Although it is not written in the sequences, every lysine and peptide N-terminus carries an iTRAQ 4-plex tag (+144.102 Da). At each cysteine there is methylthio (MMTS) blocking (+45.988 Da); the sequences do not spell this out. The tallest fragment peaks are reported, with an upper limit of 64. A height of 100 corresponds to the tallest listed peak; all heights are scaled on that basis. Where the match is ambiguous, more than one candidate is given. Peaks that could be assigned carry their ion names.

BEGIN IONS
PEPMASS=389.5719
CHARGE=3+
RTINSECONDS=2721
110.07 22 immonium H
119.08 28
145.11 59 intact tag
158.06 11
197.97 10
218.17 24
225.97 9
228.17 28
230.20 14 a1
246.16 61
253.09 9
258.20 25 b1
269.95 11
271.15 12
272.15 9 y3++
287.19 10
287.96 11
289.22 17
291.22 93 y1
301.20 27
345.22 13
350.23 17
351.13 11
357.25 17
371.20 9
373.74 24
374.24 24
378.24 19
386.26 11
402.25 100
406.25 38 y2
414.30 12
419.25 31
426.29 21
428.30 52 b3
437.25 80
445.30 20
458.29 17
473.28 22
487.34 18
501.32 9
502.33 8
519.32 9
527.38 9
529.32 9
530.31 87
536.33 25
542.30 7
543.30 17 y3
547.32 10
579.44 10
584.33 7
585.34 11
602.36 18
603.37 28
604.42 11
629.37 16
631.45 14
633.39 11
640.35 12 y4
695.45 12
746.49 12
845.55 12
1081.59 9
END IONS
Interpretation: IVAVPHDK
Probability correct: 99%
Runners-up: n/a
Modified residues: only the fixed ones
Elemental formula: C48[13C]6H91N13[15N]2O13
Theoretical neutral mass: 1165.7063 Da
Cleavages seen: 6 of 7
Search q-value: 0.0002
Observed mass: 1165.694 Da
Order not fixed by the main ion series: V2-A3

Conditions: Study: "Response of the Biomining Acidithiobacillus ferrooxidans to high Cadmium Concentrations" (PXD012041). The sample analysed here came from Acidithiobacillus ferrooxidans ATCC 53993. The sample: strain: ATCC 53993; material: cells; itraq mix: control (114), adapted to 100 mM CdSO4 (115), 60 min shock in 75 mM CdSO4 (116). The digesting enzyme was trypsin. Recorded on TripleTOF 5600.